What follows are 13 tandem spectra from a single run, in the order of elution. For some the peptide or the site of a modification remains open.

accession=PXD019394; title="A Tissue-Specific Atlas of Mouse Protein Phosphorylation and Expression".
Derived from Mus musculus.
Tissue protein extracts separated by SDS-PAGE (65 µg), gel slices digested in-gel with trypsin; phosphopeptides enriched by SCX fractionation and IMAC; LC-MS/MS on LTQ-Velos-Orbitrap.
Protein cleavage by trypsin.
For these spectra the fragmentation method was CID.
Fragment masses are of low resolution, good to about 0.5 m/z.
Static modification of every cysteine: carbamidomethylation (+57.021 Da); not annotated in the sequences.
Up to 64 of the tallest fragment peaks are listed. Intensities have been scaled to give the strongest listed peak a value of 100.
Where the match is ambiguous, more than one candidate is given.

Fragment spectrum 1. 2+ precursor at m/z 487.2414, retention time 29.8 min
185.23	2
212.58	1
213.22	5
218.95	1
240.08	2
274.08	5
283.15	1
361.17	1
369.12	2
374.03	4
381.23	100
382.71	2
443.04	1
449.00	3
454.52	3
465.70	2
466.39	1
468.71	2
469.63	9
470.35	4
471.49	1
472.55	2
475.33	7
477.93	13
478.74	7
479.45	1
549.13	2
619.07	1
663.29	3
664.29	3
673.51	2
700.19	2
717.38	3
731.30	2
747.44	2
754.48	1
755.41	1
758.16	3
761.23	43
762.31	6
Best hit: no confident match

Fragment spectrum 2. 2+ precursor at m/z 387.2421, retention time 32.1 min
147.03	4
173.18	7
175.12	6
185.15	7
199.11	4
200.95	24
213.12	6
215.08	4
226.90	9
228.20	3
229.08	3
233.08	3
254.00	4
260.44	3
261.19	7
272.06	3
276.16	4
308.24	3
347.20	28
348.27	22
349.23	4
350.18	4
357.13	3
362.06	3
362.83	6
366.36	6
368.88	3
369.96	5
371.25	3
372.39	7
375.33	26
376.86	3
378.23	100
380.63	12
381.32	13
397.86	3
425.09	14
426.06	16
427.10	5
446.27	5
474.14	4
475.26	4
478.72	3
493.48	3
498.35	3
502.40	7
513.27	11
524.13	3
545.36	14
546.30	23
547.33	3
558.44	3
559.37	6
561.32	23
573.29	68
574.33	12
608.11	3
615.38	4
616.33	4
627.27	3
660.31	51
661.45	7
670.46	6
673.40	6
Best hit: ISAIIEK, 55%
Assignments: 378.23 -> precursor-H2O^2, 573.29 -> y_5, 660.31 -> y_6, 200.95 -> b_2, 574.33 -> y_5+i, 661.45 -> y_6+i, 276.16 -> y_2, 254.00 -> b_3-H2O, 147.03 -> y_1, 272.06 -> b_3, 627.27 -> b_6, 498.35 -> b_5

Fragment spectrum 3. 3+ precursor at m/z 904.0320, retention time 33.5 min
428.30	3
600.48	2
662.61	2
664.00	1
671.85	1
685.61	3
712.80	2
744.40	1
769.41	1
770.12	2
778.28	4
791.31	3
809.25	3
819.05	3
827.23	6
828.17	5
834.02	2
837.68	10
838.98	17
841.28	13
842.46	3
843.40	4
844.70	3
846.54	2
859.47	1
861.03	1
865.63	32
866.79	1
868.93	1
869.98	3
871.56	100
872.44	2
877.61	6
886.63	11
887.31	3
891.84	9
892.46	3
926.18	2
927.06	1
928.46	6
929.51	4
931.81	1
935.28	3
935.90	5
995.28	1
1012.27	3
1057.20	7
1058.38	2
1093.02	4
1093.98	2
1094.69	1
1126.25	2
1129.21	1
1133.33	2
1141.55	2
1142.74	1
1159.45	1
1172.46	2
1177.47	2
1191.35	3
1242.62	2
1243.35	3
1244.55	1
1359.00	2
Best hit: LSKS(ph)GS(ph)EDEMKDADESPGSGDAPLK, 65%; alternatively LS(ph)KS(ph)GSEDEMKDADESPGSGDAPLK, 20%; alternatively LS(ph)KSGS(ph)EDEMKDADESPGSGDAPLK, 15%
Organism: Mus musculus
Assignments (best match): 871.56 -> precursor-H3PO4^3, 841.28 -> y_9, 886.63 -> b_16-H3PO4^2, 837.68 -> y_23^3, 891.84 -> b_15^2, 1057.20 -> y_11, 928.46 -> y_10, 827.23 -> b_14^2, 929.51 -> y_10+i, 778.28 -> b_14-H3PO4^2, 842.46 -> y_9+i, 685.61 -> b_12-H3PO4^2, 1243.35 -> y_13, 1012.27 -> b_18^2, 809.25 -> y_16^2, 1191.35 -> y_22^2, 1126.25 -> b_10-H3PO4, 1058.38 -> y_11+i

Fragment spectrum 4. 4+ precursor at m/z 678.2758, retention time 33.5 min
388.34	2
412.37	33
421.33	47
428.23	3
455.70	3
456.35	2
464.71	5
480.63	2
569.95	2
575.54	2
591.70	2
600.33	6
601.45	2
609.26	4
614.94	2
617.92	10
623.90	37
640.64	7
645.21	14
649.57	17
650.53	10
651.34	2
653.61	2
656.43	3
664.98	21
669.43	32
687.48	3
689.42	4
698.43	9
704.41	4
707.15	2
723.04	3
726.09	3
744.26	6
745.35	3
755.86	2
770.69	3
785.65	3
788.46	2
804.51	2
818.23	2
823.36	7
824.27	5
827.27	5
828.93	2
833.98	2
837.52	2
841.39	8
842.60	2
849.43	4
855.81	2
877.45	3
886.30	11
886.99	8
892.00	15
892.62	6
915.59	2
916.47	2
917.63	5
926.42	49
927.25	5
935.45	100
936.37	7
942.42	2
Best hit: LS(ph)KSGS(ph)EDEMKDADESPGSGDAPLK, 25%; alternatively LS(ph)KS(ph)GSEDEMKDADESPGSGDAPLK, 25%; alternatively LSKS(ph)GS(ph)EDEMKDADESPGSGDAPLK, 25%; alternatively LSKSGS(ph)EDEMKDADES(ph)PGSGDAPLK, 15%
Organism: Mus musculus
Assignments (best match): 935.45 -> b_16^2, 926.42 -> b_16-H2O^2, 421.33 -> y_9^2, 623.90 -> b_16^3 or b_17-H3PO4^3, 892.00 -> b_15^2, 886.30 -> b_16-H3PO4^2, 841.39 -> y_9, 600.33 -> y_6, 428.23 -> y_4, 601.45 -> y_6+i

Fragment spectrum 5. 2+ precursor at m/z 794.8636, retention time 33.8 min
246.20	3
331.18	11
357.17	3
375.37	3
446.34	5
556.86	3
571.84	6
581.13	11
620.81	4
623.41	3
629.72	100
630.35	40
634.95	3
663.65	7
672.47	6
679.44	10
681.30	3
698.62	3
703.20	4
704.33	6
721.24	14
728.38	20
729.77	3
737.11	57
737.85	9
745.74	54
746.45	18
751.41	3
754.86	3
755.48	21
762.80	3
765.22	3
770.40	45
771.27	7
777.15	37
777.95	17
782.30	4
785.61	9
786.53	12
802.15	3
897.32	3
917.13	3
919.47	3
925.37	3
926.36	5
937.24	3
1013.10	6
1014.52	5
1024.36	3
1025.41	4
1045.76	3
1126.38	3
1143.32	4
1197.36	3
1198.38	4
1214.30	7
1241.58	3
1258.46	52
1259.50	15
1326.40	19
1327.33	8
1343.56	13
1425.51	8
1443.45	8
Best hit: CAVPHSS(ph)PNLAEVK, 98%
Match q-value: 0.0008; Organism: Mus musculus
Assignments: 629.72 -> y_11^2, 745.74 -> precursor-H3PO4^2, 1258.46 -> y_11, 770.40 -> y_7, 1326.40 -> b_12-NH3, 1259.50 -> y_11+i, 721.24 -> b_7-H3PO4, 1343.56 -> b_12, 581.13 -> y_10^2 or y_11-H3PO4^2, 331.18 -> b_3, 679.44 -> y_12^2, 785.61 -> precursor-H2O^2, 1327.33 -> b_12-NH3+i, 1425.51 -> b_13-NH3, 771.27 -> y_7+i, 1214.30 -> b_11, 926.36 -> y_9-H3PO4, 446.34 -> y_4, 1197.36 -> b_11-NH3, 919.47 -> y_8-H2O, 1024.36 -> y_9, 246.20 -> y_2, 357.17 -> y_3-H2O, 623.41 -> b_12-H3PO4^2, 1241.58 -> y_11-NH3, 1126.38 -> b_10-NH3, 375.37 -> y_3

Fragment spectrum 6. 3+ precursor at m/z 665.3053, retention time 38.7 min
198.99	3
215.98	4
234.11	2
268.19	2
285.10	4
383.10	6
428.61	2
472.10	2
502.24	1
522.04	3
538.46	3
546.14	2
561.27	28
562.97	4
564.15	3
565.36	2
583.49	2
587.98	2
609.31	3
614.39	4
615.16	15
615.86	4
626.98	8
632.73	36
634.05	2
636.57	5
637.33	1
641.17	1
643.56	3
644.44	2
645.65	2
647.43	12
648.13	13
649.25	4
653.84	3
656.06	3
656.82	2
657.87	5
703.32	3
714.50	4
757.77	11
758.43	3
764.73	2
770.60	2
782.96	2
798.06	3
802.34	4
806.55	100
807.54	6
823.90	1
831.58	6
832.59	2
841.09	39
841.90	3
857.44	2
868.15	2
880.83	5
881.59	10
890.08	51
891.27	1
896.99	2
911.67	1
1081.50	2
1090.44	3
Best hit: SQS(ph)PSISHCQVEQLVSK, 99%
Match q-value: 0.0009; Organism: Mus musculus
Assignments: 806.55 -> y_14^2, 890.08 -> y_15^2, 841.09 -> y_15-H3PO4^2, 632.73 -> precursor-H3PO4^3, 561.27 -> y_15-H3PO4^3, 757.77 -> y_13^2, 383.10 -> b_3, 657.87 -> y_11^2, 285.10 -> b_3-H3PO4, 802.34 -> y_7, 614.39 -> y_10^2, 714.50 -> y_12^2, 1090.44 -> y_9, 703.32 -> y_6, 198.99 -> b_2-NH3

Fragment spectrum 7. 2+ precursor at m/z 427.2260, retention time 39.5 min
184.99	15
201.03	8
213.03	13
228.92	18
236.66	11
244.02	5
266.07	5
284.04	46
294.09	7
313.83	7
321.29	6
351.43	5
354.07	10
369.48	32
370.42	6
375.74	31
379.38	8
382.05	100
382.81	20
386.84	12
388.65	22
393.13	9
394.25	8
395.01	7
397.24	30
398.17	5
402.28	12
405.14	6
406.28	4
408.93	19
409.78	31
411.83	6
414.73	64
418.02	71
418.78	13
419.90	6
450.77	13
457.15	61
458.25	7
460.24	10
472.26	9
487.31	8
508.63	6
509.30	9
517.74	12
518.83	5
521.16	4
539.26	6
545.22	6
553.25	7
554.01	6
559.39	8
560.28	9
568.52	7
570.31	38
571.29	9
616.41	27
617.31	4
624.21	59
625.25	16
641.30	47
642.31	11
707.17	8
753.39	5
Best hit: VLAIET(ph)K, 40%
Assignments: 418.02 -> precursor-H2O^2, 457.15 -> y_3, 641.30 -> y_5, 284.04 -> b_3, 570.31 -> y_4, 397.24 -> b_4, 184.99 -> a_2, 213.03 -> b_2, 236.66 -> y_4-H3PO4^2, 642.31 -> y_5+i, 571.29 -> y_4+i, 472.26 -> y_4-H3PO4, 379.38 -> b_4-H2O, 707.17 -> b_6, 458.25 -> y_3+i, 553.25 -> y_4-NH3, 266.07 -> b_3-H2O, 398.17 -> b_4+i

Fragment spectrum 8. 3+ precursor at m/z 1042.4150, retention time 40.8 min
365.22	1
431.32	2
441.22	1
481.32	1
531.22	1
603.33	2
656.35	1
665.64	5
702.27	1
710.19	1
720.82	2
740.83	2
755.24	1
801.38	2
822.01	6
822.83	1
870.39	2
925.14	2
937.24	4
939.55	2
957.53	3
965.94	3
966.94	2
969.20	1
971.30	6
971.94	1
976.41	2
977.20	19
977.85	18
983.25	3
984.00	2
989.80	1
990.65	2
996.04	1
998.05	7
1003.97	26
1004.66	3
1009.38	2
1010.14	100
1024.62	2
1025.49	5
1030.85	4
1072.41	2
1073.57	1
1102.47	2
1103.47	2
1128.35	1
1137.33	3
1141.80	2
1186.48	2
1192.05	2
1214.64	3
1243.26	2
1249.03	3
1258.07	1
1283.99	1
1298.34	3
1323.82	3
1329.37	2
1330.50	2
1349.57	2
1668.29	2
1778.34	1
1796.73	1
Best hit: ASATSLS(ph)GS(ph)DSETEGKQPCSDDFKDAFK, 40%; alternatively ASATSLS(ph)GSDS(ph)ETEGKQPCSDDFKDAFK, 10%; alternatively AS(ph)ATSLSGS(ph)DSETEGKQPCSDDFKDAFK, 5%; alternatively ASATS(ph)LSGS(ph)DSETEGKQPCSDDFKDAFK, 5%
Assignments (best match): 1010.14 -> precursor-H3PO4^3, 822.01 -> y_14^2, 665.64 -> y_11^2, 937.24 -> y_16^2, 1298.34 -> y_22^2, 1323.82 -> b_24^2, 1249.03 -> y_22-H3PO4^2, 1009.38 -> a_10

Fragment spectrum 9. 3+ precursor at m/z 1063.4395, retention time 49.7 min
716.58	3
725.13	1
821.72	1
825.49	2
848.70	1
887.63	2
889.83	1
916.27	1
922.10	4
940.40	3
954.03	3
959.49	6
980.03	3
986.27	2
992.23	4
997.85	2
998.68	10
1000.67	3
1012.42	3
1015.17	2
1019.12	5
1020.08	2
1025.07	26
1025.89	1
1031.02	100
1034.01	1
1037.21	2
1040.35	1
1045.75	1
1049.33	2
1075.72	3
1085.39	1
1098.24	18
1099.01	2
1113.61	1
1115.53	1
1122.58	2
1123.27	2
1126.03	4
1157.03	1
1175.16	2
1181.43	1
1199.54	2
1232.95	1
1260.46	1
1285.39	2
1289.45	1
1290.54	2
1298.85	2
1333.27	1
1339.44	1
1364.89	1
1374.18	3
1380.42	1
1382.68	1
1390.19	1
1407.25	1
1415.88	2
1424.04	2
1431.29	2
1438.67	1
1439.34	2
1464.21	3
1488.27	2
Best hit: TLLS(ph)DTETECGCDDS(ph)KTDISWLKEPK, 25%; alternatively TLLS(ph)DTET(ph)ECGCDDSKTDISWLKEPK, 20%; alternatively TLLS(ph)DTETECGCDDSKT(ph)DISWLKEPK, 10%; alternatively TLLS(ph)DT(ph)ETECGCDDSKTDISWLKEPK, 10%
Assignments (best match): 1031.02 -> precursor-H3PO4^3, 992.23 -> y_24^3, 1126.03 -> y_19-H3PO4^2, 980.03 -> y_16^2, 1000.67 -> y_8, 1075.72 -> y_18-H3PO4^2, 1199.54 -> y_10-NH3

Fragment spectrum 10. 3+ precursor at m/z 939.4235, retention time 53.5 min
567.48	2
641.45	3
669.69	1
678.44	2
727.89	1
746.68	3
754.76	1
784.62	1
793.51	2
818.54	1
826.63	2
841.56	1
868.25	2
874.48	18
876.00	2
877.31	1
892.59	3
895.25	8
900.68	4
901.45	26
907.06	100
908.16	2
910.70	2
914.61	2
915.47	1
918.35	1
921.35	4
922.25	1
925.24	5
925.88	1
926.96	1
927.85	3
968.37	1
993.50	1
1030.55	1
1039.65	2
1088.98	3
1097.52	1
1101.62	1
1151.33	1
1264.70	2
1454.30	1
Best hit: ARS(ph)MDS(ph)SDLSDGAVTLQEYLELKK, 30%; alternatively ARS(ph)MDSSDLS(ph)DGAVTLQEYLELKK, 25%; alternatively ARS(ph)MDSS(ph)DLSDGAVTLQEYLELKK, 20%; alternatively ARSMDSS(ph)DLS(ph)DGAVTLQEYLELKK, 5%
Organism: Mus musculus
Assignments (best match): 907.06 -> precursor-H3PO4^3, 874.48 -> b_16-H2O^2, 895.25 -> b_7, 746.68 -> y_13^2, 1088.98 -> y_19^2, 793.51 -> y_6

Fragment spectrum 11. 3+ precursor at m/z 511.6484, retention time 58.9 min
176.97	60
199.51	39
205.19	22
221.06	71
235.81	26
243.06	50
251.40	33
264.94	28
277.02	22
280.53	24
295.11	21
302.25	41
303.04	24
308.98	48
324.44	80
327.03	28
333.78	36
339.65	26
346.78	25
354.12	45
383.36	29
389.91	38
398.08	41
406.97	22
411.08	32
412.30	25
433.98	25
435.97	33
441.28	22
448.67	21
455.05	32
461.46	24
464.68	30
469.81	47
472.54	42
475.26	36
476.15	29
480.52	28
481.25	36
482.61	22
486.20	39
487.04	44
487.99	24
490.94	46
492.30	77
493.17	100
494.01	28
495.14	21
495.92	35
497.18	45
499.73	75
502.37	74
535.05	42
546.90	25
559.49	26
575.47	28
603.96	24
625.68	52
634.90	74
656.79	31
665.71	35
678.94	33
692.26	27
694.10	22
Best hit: unassigned

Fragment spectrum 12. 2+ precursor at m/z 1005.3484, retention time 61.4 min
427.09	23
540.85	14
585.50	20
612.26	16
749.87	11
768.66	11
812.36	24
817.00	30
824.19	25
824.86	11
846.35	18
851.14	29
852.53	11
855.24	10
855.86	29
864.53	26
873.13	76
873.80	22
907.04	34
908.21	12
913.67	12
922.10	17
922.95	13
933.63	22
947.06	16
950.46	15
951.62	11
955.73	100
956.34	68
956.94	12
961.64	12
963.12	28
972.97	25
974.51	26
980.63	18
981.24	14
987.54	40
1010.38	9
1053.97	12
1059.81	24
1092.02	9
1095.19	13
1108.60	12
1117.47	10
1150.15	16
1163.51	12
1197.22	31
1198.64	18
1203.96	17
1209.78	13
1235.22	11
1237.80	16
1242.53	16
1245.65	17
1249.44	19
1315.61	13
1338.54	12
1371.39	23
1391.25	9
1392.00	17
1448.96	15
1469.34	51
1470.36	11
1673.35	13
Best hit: no peptide assigned

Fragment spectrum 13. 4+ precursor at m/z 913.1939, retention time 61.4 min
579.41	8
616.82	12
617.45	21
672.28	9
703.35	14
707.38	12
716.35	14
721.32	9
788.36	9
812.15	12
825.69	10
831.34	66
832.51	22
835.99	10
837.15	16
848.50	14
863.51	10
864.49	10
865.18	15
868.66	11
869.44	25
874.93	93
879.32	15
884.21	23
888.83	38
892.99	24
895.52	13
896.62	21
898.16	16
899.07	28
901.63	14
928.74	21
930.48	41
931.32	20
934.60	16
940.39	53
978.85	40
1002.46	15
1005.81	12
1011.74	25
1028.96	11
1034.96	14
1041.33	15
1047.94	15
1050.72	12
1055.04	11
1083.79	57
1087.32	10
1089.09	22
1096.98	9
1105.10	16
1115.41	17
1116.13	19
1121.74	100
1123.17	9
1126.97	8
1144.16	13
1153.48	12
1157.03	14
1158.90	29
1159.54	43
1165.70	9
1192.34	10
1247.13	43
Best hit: VHGLPS(ph)TNLQGSGLSTGS(ph)PEKDGLNLVDVSELLR, 35%; alternatively VHGLPSTNLQGS(ph)GLSTGS(ph)PEKDGLNLVDVSELLR, 15%; alternatively VHGLPST(ph)NLQGSGLSTGS(ph)PEKDGLNLVDVSELLR, 15%; alternatively VHGLPS(ph)TNLQGSGLS(ph)TGSPEKDGLNLVDVSELLR, 5%
Assignments (best match): 1121.74 -> b_32^3, 874.93 -> b_26-H3PO4^3, 831.34 -> y_7, 1083.79 -> b_31^3, 940.39 -> b_27^3, 1247.13 -> b_24^2, 1159.54 -> b_33^3, 930.48 -> y_8, 978.85 -> b_28^3, 888.83 -> precursor-H3PO4^4, 832.51 -> y_7+i, 617.45 -> y_5, 931.32 -> y_8+i, 716.35 -> y_6, 721.32 -> b_14^2, 672.28 -> b_14-H3PO4^2